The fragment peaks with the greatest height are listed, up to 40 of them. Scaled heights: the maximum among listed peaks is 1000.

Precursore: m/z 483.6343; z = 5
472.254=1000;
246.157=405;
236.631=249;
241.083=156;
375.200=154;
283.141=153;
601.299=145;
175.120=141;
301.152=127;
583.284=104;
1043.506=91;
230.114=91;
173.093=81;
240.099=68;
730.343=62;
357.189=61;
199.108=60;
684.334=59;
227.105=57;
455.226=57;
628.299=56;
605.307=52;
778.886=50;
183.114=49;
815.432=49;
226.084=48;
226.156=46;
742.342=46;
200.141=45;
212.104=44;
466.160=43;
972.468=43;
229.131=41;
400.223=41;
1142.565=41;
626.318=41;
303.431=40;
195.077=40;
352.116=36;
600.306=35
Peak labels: y4 at 472.254 | y2 at 246.157 | y4++ at 236.631 | y3 at 375.200 | b3-H2O at 283.141 | y5 at 601.299 | y1 at 175.120 | b3 at 301.152 | y5-H2O at 583.284 | internal-TQ at 230.114 | b2 at 173.093 | y6 at 730.343 | y3-H2O at 357.189 | internal-TP at 199.108 | internal-EP at 227.105 | y4-NH3 at 455.226 | internal-PKDESA at 628.299 | b15++ at 778.886 | b8 at 815.432 | internal-PK at 226.156 | internal-TQ-H2O at 212.104 | y2-NH3 at 229.131 | b4 at 400.223
Rank 1: ATQVGEKTPKDESANQEEPEAR [very high, 99%]
Chemical formula: C98H160N30O41 | Monoisotopic mass: 2413.1357 Da | Precursor mass error: -0.3 ppm | Intensity explained: 78% | Cleavages seen: 11 of 21 | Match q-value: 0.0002 | Taxon: Homo sapiens

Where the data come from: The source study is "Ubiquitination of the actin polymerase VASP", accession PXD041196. The sample material stems from Homo sapiens. Sample details: strain: HEK293; material: immunoprecipitated Myc-VASP gel band; genotype: overexpression of Myc-tagged human VASP; treatment: MG-132; dose: 10 µM; time: 1 h; extract: Myc immunoprecipitation. The protein sample was treated with trypsin for digestion. Instrument = Q Exactive HF; fragmentation = HCD.